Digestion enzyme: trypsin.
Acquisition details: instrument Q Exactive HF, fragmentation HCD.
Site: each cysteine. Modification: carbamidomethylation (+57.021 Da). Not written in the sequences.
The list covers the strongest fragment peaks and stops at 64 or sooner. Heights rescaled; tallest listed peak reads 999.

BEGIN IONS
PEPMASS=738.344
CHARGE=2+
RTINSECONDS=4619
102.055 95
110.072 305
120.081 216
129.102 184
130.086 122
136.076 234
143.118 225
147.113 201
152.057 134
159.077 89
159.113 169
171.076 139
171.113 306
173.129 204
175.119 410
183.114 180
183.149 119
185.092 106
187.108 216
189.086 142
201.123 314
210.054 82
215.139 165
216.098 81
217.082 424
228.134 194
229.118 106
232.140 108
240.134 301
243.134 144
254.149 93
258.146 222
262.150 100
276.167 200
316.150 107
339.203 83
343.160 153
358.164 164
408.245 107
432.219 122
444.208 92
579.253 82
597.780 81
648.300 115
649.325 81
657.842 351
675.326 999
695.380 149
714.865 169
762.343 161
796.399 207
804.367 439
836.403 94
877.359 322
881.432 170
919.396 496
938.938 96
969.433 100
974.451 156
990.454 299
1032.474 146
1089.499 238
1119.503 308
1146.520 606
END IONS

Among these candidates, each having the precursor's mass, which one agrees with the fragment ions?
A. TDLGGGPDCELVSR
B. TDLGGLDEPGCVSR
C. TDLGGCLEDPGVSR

(B)
Matched b and y ion counts: 7 for A, 10 for B and 7 for C.

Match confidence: 0.99
Peak annotations: 102.055 is imm. E, 175.119 is y1+, 189.086 is a2+, 217.082 is b2+, 228.134 is internal-LGG, 262.150 is y2+, 343.160 is internal-DLGG, 358.164 is internal-LDE, 444.208 is b5+, 675.326 is y6+, 804.367 is y7+, 919.396 is y8+, 1032.474 is y9+, 1089.499 is y10+, 1146.520 is y11+